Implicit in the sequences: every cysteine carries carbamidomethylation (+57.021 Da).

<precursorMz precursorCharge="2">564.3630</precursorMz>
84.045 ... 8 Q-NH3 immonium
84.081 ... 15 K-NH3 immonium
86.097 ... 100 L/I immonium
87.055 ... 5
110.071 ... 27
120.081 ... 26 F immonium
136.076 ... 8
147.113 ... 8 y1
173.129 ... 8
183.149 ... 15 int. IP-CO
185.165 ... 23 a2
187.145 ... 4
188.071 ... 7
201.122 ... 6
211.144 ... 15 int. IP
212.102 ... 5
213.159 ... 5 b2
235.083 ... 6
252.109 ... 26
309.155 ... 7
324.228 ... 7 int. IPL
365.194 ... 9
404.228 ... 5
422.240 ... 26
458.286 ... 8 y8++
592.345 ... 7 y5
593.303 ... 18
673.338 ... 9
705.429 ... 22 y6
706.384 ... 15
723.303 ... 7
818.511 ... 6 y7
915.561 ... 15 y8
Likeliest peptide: VIPLIIQGFK
Match probability: 99%
Alternative assignments: nothing close
Modifications: none; Theoretical neutral mass: 1126.7114 Da; Error: +0.0 ppm; Matched intensity: 59%; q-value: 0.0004; Source protein: Selenide, water dikinase 1 (Sephs1, Q8BH69); Observed mass: 1126.711 Da; Residues whose order the peaks leave open: V1-I2, I6-F9

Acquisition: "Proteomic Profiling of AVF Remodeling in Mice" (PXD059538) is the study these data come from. Biological source: Mus musculus. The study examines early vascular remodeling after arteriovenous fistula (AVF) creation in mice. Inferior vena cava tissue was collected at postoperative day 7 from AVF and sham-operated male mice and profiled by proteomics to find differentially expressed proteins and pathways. Sample details: material: inferior vena cava tissue; time: postoperative day 7. Digestion protease: trypsin. The instrument in this experiment was Q Exactive HF.